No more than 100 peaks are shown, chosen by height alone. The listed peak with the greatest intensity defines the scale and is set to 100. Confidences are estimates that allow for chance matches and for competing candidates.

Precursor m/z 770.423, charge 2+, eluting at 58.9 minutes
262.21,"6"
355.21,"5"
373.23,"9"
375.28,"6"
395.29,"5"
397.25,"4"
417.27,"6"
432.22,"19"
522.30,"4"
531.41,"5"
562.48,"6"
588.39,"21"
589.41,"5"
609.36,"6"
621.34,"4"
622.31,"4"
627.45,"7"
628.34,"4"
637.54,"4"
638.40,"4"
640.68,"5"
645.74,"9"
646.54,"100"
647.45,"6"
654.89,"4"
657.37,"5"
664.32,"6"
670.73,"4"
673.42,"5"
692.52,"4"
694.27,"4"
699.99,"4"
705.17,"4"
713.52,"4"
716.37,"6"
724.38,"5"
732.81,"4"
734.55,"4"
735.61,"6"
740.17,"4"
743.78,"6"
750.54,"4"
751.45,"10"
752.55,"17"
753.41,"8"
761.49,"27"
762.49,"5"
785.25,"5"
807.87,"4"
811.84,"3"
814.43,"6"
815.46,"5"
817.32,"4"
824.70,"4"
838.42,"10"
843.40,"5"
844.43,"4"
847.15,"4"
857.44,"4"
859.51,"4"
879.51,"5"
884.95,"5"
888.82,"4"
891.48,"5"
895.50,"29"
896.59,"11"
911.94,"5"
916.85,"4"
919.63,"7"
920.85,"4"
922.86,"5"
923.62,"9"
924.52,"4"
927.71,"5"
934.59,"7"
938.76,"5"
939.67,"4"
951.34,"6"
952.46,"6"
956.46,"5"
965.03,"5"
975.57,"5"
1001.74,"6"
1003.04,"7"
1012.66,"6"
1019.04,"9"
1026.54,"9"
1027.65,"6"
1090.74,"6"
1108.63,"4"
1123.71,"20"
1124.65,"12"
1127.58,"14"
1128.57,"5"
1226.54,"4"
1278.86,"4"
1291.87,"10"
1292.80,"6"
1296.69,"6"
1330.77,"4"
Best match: LVTVTMGSYGVGISR (prob. 90%)
Modified residues: none
Calculated monoisotopic mass: 1538.8127 Da
Bond coverage: 10 of 14
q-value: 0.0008
Protein match: Proline--tRNA ligase (proS, U1F940)
Protein's organism: Cutibacterium granulosum
Order not fixed by the main ion series: L1-V4, S14-R15
Explained peaks:
262.21  y2
375.28  y3
395.29  b4-H2O
432.22  y4
531.41  y5
588.39  y6
589.41  y6 isotope
627.45  b6-H2O
628.34  b6-H2O isotope
751.45  y7
838.42  y8
895.50  y9
896.59  y9 isotope
934.59  b9-H2O
1026.54  y10
1027.65  y10 isotope
1108.63  b11
1127.58  y11
1128.57  y11 isotope
1278.86  b13

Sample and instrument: The biological source of the sample is Cutibacterium granulosum DSM 20700. Digestion was done with trypsin. Tandem mass spectra were obtained on Orbitrap Fusion Lumos by means of CID fragmentation. Fragment tolerance: 0.5 m/z.